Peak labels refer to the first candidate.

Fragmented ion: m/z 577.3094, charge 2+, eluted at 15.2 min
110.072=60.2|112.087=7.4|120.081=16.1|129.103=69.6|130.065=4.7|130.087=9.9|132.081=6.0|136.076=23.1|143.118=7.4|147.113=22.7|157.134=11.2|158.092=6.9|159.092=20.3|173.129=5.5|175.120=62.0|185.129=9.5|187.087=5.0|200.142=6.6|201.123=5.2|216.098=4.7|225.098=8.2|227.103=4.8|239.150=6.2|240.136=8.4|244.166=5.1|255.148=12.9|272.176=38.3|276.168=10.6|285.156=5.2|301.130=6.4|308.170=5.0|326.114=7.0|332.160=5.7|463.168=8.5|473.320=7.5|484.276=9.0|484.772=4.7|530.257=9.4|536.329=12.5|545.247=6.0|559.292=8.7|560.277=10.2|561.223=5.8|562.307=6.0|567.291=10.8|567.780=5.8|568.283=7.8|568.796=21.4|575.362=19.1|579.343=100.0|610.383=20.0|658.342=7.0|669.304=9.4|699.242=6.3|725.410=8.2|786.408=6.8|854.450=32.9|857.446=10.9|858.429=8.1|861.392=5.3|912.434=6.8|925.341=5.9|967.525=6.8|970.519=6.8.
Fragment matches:
m/z 175.120: y1 +R
m/z 473.320: y4 +GLK
m/z 610.383: y5 +H
m/z 725.410: y6 +D
m/z 854.450: y7 +E
m/z 967.525: y8 +I
m/z 484.276: y8(2+)
m/z 158.092: y1-17
m/z 272.176: a2
m/z 568.796: p-17(2+)
m/z 308.170: internal HGL
m/z 110.072: immonium H
m/z 112.087: immonium R-17
m/z 159.092: immonium W
Candidate: WIEDHGLKR 99%
Modifications: none
Formula: C52H80N16O14
Monoisotopic mass: 1152.6040 Da
Matched intensity: 35%
Cleavages seen: 6 of 8
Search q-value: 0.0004
Neutral mass: 1152.604 Da
Order not fixed by the main ion series: G6-K8

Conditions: Proteolysis: trypsin. Fragmentation | HCD.